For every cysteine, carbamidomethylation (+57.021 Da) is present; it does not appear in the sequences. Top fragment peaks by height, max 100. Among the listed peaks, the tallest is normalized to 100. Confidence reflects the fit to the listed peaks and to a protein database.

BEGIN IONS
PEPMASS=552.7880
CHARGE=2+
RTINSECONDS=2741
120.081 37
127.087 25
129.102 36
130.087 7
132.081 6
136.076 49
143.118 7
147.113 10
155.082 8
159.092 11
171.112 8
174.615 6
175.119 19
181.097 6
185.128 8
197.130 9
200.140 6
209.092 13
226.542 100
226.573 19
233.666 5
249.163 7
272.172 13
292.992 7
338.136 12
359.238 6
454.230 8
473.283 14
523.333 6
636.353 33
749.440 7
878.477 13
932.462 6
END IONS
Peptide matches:
1. EPEIYNAIR (almost certain, 99%)
Mods: none
Formula: C49H77N13O16
Calculated monoisotopic mass: 1103.5611 Da
Explained intensity: 32%
Backbone bonds with an ion: 6 of 8
Protein match: Phosphoenolpyruvate carboxykinase (ATP) (FOMPIDRAFT_1117902, S8EDA9)
Observed mass: 1103.561 Da
Residues whose order the peaks leave open: E1-P2, A7-I8
Explained peaks:
m/z 136.076: imm(Y)
m/z 636.353: y5
m/z 175.119: y1
m/z 473.283: y4
m/z 209.092: b2-H2O
m/z 878.477: y7
m/z 338.136: b3-H2O
m/z 749.440: y6
m/z 359.238: y3

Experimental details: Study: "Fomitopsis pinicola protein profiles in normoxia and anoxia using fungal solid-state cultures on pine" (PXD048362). The sample was sourced from Fomitopsis pinicola. The protease used was trypsin. The peptides were measured on Orbitrap Exploris 480.